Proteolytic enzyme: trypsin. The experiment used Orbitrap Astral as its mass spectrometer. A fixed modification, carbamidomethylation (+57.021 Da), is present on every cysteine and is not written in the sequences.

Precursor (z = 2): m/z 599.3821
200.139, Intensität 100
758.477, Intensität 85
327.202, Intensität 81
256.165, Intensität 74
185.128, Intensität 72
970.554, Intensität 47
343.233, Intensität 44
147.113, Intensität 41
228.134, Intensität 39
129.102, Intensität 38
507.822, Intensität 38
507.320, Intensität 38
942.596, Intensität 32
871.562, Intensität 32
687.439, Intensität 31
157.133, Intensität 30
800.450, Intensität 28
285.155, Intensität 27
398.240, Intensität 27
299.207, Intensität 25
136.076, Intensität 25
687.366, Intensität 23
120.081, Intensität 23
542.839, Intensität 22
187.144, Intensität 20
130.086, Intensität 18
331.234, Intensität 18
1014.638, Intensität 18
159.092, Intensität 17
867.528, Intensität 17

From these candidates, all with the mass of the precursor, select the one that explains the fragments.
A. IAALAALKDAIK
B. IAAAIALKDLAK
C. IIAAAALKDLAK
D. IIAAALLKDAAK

Chosen: B (IAAAIALKDLAK). b and y ion matches: 10 for A, 12 for B, 6 for C and 3 for D.

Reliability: confident, 99%
Fragment matches: y2-H2O 200.139; y7 758.477; b4 327.202; b3 256.165; b2 185.128; y1 147.113; y1-H2O 129.102; y10++ M+1 507.822; y10++ 507.320; y9 942.596; y8 871.562; y6 687.439; a2 157.133; a4 299.207; y11++ 542.839; y1-NH3 130.086; y3 331.234; b9 867.528
Probably co-isolated: NLGLLSEQPVK, charge 2, m/z 599.35; its peaks: b2 228.134; b3 285.155; y3 343.233; b4 398.240; y6 687.366; y7 800.450; y9 970.554